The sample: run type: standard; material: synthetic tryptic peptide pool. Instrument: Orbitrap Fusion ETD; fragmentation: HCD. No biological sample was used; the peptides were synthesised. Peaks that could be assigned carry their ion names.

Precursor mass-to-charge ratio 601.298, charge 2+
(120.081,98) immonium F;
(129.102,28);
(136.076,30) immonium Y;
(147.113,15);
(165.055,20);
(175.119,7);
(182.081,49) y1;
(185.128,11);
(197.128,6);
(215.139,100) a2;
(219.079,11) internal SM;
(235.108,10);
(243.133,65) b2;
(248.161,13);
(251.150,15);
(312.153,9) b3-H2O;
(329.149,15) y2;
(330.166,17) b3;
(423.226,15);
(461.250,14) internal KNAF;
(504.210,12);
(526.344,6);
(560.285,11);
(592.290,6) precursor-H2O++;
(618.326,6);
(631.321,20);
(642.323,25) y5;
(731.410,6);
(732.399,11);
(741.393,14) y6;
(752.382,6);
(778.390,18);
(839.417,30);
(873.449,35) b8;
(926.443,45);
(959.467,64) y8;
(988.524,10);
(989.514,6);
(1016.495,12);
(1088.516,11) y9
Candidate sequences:
1) LESMVKNAFY 99%
Matched intensity: 62%; Cleavages seen: 7 of 9; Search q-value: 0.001; Measured neutral mass: 1200.581 Da